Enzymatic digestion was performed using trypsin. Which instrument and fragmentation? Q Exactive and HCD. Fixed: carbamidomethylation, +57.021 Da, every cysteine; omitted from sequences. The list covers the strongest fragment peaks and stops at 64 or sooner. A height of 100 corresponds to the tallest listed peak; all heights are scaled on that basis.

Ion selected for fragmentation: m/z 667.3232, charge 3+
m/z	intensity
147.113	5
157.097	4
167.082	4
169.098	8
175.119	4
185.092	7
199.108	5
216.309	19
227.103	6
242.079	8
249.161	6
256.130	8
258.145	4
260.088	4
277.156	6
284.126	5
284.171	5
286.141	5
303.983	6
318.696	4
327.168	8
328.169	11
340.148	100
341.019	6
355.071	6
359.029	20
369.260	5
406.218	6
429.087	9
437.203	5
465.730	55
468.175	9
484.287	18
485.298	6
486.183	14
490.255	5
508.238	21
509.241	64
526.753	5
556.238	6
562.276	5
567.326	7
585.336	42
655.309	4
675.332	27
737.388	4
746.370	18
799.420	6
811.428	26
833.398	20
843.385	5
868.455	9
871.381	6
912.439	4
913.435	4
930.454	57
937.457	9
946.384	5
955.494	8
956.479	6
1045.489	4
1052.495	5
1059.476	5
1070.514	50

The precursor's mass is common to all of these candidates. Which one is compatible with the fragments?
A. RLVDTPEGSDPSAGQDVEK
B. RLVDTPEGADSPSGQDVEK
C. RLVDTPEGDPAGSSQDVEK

A (RLVDTPEGSDPSAGQDVEK). Matched b and y fragment ions: 16 for A, 9 for B and 9 for C.

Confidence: 99%
What each peak is: y1 = 147.113 | PS-CO internal = 157.097 | PS-H2O internal = 167.082 | PS internal = 185.092 | TP internal = 199.108 | PE internal = 227.103 | GSD-H2O internal = 242.079 | PSA internal = 256.130 | y2-H2O = 258.145 | GSD internal = 260.088 | PEG internal = 284.126 | b5-H2O++ = 284.171 | b3 = 369.260 | b7++ = 406.218 | y9++ = 465.730 | b4 = 484.287 | PEGSD internal = 486.183 | y4 = 490.255 | b10-H2O++ = 526.753 | PSAGQD internal = 556.238 | b5-H2O = 567.326 | b5 = 585.336 | y6 = 675.332 | y7 = 746.370 | b7 = 811.428 | y8 = 833.398 | b8 = 868.455 | y9-H2O = 912.439 | y9-NH3 = 913.435 | y9 = 930.454 | b9 = 955.494 | y10 = 1045.489 | b10-H2O = 1052.495 | b10 = 1070.514